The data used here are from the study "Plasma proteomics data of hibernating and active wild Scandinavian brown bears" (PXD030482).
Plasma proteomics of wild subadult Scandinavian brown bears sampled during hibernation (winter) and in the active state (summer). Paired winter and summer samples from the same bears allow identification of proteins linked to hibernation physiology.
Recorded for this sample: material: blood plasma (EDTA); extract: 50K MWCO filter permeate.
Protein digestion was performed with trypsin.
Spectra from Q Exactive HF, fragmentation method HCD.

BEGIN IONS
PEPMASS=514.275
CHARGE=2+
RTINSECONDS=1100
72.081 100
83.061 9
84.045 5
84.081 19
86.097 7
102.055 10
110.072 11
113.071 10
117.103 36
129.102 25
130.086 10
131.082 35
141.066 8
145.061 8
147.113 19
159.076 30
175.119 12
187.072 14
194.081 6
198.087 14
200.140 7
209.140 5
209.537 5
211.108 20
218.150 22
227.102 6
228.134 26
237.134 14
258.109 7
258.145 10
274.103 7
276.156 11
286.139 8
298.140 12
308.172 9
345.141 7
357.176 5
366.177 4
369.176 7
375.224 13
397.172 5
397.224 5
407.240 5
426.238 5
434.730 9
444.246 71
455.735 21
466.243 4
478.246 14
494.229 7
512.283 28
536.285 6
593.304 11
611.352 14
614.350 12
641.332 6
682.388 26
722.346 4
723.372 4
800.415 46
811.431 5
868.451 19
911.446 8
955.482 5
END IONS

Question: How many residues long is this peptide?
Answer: Peptide length = 10 residues.

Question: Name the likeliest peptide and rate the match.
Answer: VQGEVAPEAK (confidence 99%)

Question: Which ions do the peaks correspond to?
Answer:
72.081: V immonium
84.045: E-H2O immonium
84.081: K-NH3 immonium
102.055: E immonium
129.102: y1-H2O
130.086: y1-NH3
147.113: y1
159.076: internal GE-CO
187.072: internal GE
200.140: a2
211.108: b2-NH3
218.150: y2
227.102: internal PE
228.134: b2
258.145: y5++
286.139: internal GEV
298.140: internal APE
357.176: internal GEVA
369.176: internal APEA
397.172: b4-NH3
426.238: y4-H2O
444.246: y4
455.735: y9-H2O++
614.350: y6
800.415: y8
911.446: y9-NH3

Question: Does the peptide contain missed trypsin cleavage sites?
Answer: It has none.

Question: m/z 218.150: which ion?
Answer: m/z 218.150, ion y2, the last 2 residues (AK), charge 1+.